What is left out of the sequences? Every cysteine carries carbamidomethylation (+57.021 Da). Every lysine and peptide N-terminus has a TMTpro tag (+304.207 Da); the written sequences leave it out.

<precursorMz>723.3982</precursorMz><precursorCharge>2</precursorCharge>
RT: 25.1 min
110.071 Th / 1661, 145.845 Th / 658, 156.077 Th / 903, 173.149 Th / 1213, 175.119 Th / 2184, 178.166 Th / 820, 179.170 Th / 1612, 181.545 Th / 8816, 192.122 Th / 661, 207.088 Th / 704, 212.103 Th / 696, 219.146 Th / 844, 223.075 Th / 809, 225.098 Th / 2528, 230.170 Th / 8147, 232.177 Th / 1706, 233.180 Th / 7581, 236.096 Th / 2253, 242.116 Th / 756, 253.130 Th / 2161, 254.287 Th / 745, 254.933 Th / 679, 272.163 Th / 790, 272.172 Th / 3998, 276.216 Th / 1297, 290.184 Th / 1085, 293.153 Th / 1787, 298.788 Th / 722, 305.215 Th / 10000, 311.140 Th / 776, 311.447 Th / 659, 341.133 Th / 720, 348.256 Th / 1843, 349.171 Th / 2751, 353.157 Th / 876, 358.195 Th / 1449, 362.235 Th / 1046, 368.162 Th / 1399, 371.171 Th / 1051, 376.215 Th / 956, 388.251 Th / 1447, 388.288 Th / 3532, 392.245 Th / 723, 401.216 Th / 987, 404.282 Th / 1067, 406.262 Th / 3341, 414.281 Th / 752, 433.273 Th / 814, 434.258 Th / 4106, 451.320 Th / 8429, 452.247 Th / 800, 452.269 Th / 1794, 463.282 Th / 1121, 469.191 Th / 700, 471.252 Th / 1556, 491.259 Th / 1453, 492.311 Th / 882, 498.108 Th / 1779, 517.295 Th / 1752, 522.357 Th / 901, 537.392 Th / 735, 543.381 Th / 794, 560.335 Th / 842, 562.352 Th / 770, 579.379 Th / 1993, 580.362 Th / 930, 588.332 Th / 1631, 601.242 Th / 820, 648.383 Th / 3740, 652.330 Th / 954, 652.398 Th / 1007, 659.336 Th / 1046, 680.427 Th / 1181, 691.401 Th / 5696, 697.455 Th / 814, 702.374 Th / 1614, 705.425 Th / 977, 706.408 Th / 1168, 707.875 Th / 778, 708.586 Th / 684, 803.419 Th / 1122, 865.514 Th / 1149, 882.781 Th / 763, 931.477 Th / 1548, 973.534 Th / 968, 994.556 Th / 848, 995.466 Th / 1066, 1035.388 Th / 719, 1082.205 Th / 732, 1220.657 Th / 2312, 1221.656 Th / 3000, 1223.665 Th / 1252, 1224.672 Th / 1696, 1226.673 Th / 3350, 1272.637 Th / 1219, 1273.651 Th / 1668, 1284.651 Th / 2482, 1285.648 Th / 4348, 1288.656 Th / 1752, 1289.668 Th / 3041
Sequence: M[+15.9949]EANTQK (high, 90%)
Formula: C48[13C]14H106N12[15N]4O20S | Theoretical neutral mass: 1444.7841 Da | Intensity explained: 22% | Protein match: Ribosomal protein S6 kinase alpha-5 (Rps6ka5, Q8C050) | Protein positions: 460-466 | Protein's organism: Mus musculus | Neutral mass: 1444.782 Da
Peak labels:
intact tag: 305.215
y1: 451.320
p-CH4SO²⁺: 691.401
y2: 579.379
b2-CH4SO: 517.295
b3-CH4SO: 588.332
b4-CH4SO: 702.374
b6-CH4SO: 931.477
y3: 680.427
y5: 865.514
b5-CH4SO: 803.419
b6: 995.466
b3: 652.330
y6: 994.556
b1: 452.247
y2-NH3: 562.352

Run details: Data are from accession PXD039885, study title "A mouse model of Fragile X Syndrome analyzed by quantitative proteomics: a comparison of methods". The material is from Mus musculus. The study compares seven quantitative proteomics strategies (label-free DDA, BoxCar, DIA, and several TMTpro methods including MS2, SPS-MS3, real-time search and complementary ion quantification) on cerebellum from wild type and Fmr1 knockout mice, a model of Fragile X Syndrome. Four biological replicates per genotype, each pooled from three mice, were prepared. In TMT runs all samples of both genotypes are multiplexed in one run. Recorded for this sample: material: cerebellum; tmt mix: wild type and Fmr1 knockout. Peptides were generated by digestion with trypsin. The instrument was Orbitrap Eclipse, and the fragmentation method was HCD.